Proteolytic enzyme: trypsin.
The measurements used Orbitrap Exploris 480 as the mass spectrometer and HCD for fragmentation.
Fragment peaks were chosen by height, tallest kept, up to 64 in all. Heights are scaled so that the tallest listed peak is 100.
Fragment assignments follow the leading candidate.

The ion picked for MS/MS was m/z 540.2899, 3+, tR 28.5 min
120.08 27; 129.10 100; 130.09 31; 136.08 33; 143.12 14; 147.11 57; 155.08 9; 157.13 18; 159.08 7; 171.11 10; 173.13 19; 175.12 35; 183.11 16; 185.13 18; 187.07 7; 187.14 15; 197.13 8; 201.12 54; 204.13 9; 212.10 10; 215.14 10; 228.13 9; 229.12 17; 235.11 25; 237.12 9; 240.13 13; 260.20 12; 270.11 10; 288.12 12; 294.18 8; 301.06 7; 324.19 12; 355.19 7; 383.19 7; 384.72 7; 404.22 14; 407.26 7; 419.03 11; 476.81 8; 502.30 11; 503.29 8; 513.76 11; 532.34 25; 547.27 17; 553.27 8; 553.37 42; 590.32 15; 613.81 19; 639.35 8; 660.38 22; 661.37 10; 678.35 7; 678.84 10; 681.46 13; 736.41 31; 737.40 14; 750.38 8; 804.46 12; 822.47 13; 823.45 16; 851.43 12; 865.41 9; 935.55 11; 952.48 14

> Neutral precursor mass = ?
Mass (neutral) 1617.848 Da, computed as (m/z − 1.00728) × 3.

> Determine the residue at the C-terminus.
That is lysine (K).

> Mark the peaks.
- y(1)-H2O, 129.10
- y(1)-NH3, 130.09
- y(1), 147.11
- a(2), 201.12
- b(2), 229.12
- b(3)-H2O, 324.19
- y(5), 502.30
- y(10)++, 547.27
- y(6), 639.35
- y(7), 736.41
- y(8), 851.43

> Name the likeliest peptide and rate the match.
EVIAINQDPHGVQAK
How sure: 99%

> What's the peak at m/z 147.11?
The peak at m/z 147.11 is y(1): the last residue (K), charge 1+.

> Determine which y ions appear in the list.
y1, y5, y6, y7, y8 and y10.

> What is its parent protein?
Alpha-galactosidase 1 (AGAL1, Q9FT97), residues 310 to 324 (not unique: other genes encoding it, 1).

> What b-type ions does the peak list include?
b2.